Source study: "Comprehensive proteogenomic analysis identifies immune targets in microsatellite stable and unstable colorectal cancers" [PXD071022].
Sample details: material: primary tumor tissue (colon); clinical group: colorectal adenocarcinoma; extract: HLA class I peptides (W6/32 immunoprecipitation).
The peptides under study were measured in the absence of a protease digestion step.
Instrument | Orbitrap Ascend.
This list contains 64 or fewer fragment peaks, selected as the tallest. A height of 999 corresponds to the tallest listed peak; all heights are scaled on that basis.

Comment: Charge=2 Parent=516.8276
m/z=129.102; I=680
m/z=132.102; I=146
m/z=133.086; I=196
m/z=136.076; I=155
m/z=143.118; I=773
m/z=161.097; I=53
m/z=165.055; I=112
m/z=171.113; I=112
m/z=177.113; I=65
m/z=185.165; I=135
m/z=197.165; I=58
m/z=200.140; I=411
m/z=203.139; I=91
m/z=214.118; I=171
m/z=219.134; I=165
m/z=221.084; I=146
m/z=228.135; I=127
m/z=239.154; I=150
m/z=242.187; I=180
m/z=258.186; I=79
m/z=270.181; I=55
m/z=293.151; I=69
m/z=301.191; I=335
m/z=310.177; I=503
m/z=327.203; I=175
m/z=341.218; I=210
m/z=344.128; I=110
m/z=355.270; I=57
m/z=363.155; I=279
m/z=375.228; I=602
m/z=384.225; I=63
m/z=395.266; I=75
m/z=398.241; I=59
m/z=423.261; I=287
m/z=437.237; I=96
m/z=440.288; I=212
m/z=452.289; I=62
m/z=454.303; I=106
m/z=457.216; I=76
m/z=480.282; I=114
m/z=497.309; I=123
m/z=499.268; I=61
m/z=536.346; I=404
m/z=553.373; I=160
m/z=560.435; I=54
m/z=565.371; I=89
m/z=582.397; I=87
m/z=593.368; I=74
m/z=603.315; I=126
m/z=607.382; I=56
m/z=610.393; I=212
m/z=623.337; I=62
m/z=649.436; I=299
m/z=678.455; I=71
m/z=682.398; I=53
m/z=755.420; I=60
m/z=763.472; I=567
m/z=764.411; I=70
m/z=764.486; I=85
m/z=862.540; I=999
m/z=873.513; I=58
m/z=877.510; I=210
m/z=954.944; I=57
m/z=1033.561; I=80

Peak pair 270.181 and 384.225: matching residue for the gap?
The gap comes to 114.044. The residue that fits is asparagine (N), residue mass 114.043.

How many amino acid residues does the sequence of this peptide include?
It has 9 residues.

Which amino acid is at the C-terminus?
Tyrosine, Y.

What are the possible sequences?
GIVNILLKY
Estimated confidence: 99%

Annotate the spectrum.
* 862.54 = y7
* 143.12 = a2
* 763.47 = y6
* 310.18 = y2
* 200.14 = int. NI-CO
* 536.35 = y4
* 649.44 = y5
* 423.26 = y3
* 440.29 = int. IVNI
* 610.39 = b6
* 341.22 = int. NIL
* 242.19 = a3
* 327.20 = int. IVN
* 214.12 = int. VN
* 136.08 = Y immonium
* 228.14 = int. NI
* 497.31 = b5
* 480.28 = b5-NH3
* 171.11 = b2
* 454.30 = int. NILL
* 582.40 = a6
* 593.37 = b6-NH3
* 293.15 = y2-NH3
* 384.23 = b4
* 355.27 = int. LLK
* 270.18 = b3

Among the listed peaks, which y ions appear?
y2, y3, y4, y5, y6 and y7.